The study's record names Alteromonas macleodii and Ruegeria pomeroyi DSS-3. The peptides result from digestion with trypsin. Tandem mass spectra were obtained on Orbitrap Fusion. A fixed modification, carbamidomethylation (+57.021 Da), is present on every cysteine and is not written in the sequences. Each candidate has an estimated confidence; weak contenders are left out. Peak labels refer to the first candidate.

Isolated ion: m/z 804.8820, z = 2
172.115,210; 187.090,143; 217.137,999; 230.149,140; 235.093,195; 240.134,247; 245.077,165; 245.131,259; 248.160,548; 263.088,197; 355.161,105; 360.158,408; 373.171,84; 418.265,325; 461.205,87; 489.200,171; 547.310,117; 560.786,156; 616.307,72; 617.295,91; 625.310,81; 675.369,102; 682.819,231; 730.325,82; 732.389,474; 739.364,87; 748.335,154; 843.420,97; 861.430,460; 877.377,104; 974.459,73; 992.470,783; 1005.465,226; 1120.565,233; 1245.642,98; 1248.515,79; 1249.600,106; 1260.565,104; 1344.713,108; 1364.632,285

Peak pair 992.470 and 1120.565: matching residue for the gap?
Delta = 128.095; match: lysine (K) (residue mass 128.095).

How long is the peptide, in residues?
It has 15 residues.

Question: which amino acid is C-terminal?
It is lysine (K).

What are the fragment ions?
248.16 y2+
418.27 y4+
547.31 y5+
675.37 y7+
732.39 y8+
861.43 y9+
992.47 y10+
1120.57 y11+
560.79 y11++
1249.60 y12+
625.31 y12++
1364.63 y13+
682.82 y13++
739.36 y14++
245.13 b2+
360.16 b3+
489.20 b4+
617.30 b5+
748.34 b6+
877.38 b7+
1248.52 b12+
230.15 y2-H2O+
843.42 y9-H2O+
974.46 y10-H2O+
616.31 y12-H2O++
730.33 b6-H2O+
217.14 a2+
461.21 a4+
245.08 internal DE
355.16 internal DEK-H2O
373.17 internal DEK

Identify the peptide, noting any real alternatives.
* MIDEKMEGGAEGLTK (prob. 0.99)

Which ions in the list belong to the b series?
b2, b3, b4, b5, b6, b7 and b12.

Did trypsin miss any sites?
1, namely after K5.

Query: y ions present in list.
y2, y4, y5, y7, y8, y9, y10, y11, y12, y13 and y14.

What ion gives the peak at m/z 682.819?
Ion: y13++. m/z: 682.819. Corresponds to the last 13 residues (DEKMEGGAEGLTK), charge 2+.